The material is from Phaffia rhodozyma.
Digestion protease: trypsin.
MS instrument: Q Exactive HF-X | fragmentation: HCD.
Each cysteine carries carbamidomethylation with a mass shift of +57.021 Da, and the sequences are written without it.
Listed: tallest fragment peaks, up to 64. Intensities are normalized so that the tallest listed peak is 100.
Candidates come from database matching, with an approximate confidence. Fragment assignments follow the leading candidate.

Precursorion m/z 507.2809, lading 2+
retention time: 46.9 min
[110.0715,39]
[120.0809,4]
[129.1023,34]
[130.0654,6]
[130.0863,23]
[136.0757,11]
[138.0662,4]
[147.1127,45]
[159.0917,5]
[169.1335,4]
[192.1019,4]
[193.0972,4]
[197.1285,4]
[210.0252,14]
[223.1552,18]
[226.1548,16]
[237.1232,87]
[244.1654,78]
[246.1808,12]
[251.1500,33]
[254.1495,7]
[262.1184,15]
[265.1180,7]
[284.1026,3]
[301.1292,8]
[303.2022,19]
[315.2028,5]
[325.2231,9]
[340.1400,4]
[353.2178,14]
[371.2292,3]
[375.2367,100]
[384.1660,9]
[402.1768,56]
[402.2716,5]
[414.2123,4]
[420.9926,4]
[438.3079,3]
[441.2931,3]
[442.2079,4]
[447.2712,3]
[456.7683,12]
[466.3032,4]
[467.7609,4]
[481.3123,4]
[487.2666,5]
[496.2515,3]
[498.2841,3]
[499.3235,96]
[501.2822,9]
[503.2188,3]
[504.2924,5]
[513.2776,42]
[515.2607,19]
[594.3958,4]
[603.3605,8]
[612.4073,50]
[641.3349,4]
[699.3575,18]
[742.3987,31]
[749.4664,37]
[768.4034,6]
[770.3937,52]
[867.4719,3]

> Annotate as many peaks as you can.
129.1023 = y1-H2O+, 130.0863 = y1-NH3+, 147.1127 = y1+, 159.0917 = imm W, 226.1548 = y2-H2O+, 244.1654 = y2+, 315.2028 = y3+, 496.2515 = b5-NH3+, 501.2822 = y4+, 513.2776 = b5+, 699.3575 = b6+, 742.3987 = a7+, 770.3937 = b7+

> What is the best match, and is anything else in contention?
RGALDWAPK (0.99)
Probably mixed in: TYHLPVGVK (2+, m/z 507.29): 246.1808 = y2+, 265.1180 = b2+, 303.2022 = y3+, 402.1768 = b3+, 402.2716 = y4+, 499.3235 = y5+, 515.2607 = b4+, 612.4073 = y6+, 749.4664 = y7+, 768.4034 = b7+, 867.4719 = b8+